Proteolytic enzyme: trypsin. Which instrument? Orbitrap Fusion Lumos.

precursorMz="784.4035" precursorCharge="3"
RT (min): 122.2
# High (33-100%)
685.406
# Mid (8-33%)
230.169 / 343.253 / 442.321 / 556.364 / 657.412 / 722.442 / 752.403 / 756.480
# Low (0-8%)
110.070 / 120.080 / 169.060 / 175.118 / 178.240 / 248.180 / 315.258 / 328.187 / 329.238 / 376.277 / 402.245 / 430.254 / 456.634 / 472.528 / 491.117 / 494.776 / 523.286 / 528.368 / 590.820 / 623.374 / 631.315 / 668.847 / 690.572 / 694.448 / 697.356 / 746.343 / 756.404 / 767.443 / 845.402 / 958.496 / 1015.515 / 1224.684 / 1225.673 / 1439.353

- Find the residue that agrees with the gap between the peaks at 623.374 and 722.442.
  The difference is 99.068, which corresponds to valine (V), residue mass 99.068.

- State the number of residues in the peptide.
  Residue count: 19.

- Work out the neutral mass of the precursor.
  2350.189 Da, i.e. (m/z − 1.00728) × 3.

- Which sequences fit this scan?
  (tmt)-VFFVHEGYQGLVDGGDNIR
Assignment confidence: very high, 99%

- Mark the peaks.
  - 175.118: y1
- 402.245: y3
- 631.315: y6
- 746.343: y7
- 845.402: y8
- 958.496: y9
- 1015.515: y10
- 329.238: b1
- 623.374: b3
- 722.442: b4
- 430.254: b5(2+)
- 494.776: b6(2+)
- 523.286: b7(2+)
- 668.847: b9(2+)
- 697.356: b10(2+)
- 694.448: a4
- 110.070: H immonium
- 120.080: F immonium
- 230.169: whole tag

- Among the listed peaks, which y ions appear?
  y1, y3, y6, y7, y8, y9 and y10.